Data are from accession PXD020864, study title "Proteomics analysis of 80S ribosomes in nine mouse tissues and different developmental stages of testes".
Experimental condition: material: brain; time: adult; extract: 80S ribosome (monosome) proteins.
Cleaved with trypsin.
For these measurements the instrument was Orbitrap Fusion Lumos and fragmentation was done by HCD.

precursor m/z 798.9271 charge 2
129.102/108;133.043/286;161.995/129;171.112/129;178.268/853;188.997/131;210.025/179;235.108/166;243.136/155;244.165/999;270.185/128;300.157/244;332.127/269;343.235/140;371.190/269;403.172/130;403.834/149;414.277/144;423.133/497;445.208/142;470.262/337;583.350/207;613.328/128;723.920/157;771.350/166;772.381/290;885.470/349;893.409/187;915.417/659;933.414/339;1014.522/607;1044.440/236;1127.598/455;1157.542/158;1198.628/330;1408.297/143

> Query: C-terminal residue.
Lysine, i.e. K.

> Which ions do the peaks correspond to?
244.165 y2 | 343.235 y3 | 414.277 y4 | 772.381 y8 | 885.470 y9 | 1014.522 y10 | 1127.598 y11 | 1198.628 y12 | 270.185 b3 | 470.262 b5 | 583.350 b6 | 129.102 a2 | 171.112 internal GL | 243.136 internal LE | 300.157 internal GLE

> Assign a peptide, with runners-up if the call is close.
VGLEAIELDDGAAVPK [0.99]

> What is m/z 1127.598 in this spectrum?
m/z 1127.598, ion y11, the last 11 residues (IELDDGAAVPK), charge 1+.

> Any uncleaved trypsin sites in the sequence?
No site was missed.